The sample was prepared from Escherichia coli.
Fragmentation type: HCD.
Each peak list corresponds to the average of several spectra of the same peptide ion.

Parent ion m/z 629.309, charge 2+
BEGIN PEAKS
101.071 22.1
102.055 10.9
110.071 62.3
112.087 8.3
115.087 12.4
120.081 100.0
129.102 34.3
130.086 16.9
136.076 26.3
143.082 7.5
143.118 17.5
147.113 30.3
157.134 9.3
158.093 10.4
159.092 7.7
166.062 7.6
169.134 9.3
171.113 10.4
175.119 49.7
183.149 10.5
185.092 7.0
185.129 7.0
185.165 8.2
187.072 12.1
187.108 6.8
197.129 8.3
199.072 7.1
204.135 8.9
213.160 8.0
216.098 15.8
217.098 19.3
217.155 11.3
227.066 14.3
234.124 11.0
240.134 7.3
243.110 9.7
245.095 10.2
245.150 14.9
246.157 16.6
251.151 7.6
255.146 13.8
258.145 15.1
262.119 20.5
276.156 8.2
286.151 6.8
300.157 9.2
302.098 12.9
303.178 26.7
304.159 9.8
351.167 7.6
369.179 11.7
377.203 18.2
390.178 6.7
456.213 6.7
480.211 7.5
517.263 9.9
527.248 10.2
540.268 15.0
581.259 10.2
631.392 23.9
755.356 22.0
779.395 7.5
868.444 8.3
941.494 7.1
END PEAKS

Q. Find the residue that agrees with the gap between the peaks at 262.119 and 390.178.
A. A residue mass of 128.059, that of glutamine (Q), matches the observed gap of 128.059.

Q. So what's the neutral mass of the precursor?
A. The m/z less the proton mass (1.00728), all multiplied by 2, is 1256.603 Da.

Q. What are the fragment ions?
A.
m/z 147.113: y1 +K
m/z 276.156: y2 +E
m/z 377.203: y3 +T
m/z 540.268: y4 +Y
m/z 755.356: y6 +SQ
m/z 868.444: y7 +L
m/z 262.119: b2 +FN
m/z 390.178: b3 +Q
m/z 129.102: y1-H2O
m/z 130.086: y1-NH3
m/z 258.145: y2-H2O
m/z 369.179: y6-H2O++
m/z 245.095: b2-NH3
m/z 234.124: a2
m/z 480.211: internal SQYT
m/z 101.071: immonium Q
m/z 102.055: immonium E
m/z 120.081: immonium F
m/z 136.076: immonium Y

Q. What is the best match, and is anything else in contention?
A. FNQLSQYTEK
Confidence: almost certain, 99%

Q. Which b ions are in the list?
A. b2 and b3.

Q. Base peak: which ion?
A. The peak at m/z 120.081 is the ion immonium F, which here means the immonium ion of phenylalanine.

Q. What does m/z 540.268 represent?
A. The ion y4 accounts for m/z 540.268: the last 4 residues (YTEK), charge 1+.